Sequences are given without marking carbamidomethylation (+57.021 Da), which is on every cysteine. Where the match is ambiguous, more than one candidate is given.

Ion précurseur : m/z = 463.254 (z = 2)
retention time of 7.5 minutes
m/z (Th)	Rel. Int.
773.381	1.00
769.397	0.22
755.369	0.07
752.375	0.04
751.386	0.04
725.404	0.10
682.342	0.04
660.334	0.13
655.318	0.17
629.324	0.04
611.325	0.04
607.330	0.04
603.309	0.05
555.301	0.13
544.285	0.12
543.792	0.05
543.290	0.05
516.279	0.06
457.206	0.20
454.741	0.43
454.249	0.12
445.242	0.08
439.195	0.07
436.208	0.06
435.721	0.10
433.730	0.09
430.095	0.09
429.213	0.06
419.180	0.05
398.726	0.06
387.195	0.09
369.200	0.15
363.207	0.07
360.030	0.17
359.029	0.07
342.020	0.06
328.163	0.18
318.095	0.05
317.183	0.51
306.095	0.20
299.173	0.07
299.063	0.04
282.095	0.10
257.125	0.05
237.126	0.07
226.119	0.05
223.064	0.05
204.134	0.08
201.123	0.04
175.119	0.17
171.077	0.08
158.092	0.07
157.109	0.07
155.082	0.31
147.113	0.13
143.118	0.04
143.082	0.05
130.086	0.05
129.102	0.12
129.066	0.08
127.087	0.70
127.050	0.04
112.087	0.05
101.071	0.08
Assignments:
- y1+, 175.119
- y6+, 544.285
- y8+, 769.397
- b6+, 607.330
- b8+, 751.386
- y1-H2O+, 157.109
- y1-NH3+, 158.092
- y7-NH3+, 655.318
- y7-NH3++, 328.163
- y8-NH3+, 752.375
- precursor-H2O++, 454.249
- precursor-NH3++, 454.741
- internal PGA, 226.119
- immonium Q, 101.071
- immonium R-NH3, 112.087
Best match: RPQPGASGR (almost certain)
PTMs: none; Molecular formula: C37H64N16O12; Calculated monoisotopic mass: 924.4890 Da; Explained intensity: 23%; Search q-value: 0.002; Protein: Papilin (PAPLN, O95428); Taxon: Homo sapiens; Measured neutral mass: 924.493 Da

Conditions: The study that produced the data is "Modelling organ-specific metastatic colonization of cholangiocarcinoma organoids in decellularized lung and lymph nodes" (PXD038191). The material is from Homo sapiens. Sample conditions: material: decellularized lung tissue. Protease for the digest: trypsin. For these measurements the instrument was Orbitrap Fusion Lumos and fragmentation was done by HCD.